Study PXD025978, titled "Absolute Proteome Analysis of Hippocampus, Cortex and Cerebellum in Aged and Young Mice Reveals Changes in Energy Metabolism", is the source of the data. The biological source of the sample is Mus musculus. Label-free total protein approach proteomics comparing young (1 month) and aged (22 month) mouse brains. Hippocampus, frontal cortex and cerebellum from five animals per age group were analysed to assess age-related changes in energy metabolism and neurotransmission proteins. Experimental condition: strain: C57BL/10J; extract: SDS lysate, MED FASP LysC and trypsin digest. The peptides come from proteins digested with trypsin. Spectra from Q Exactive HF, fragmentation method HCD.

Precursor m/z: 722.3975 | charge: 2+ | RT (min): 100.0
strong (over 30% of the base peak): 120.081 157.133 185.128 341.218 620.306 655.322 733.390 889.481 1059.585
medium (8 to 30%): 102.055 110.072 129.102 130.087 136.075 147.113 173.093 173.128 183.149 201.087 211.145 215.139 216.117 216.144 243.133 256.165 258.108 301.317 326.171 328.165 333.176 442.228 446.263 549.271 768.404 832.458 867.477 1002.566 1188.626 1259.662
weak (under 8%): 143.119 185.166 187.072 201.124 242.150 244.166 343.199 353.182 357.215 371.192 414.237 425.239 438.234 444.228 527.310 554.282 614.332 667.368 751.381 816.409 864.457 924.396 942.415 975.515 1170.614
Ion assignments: y1 147.113, y3 333.176, y4 446.263, y5 549.271, y6 620.306, y7 733.390, y8 832.458, y9 889.481, y10 1002.566, y11 1059.585, y12 1188.626, y13 1259.662, b2 185.128, b3 256.165, b5 442.228, y1-H2O 129.102, y1-NH3 130.087, y12-H2O 1170.614, a2 157.133, a5 414.237, AE-CO internal 173.093, EG internal 187.072, AE internal 201.087, AEG internal 258.108, GVIA internal 341.218, LAEG internal 371.192, imm. E 102.055
Peptide candidates: {"ALAEGLGVIACIGEK": "very strong"}
PTMs: none | Theoretical neutral mass: 1442.7803 Da | Mass error: +0.1 ppm | Intensity explained: 62% | Cleavages seen: 12 of 14 | Organism: Mus musculus | Measured neutral mass: 1442.780 Da | Specificity: one end was not made by the enzyme | Residues whose order the peaks leave open: A1-L2, G13-E14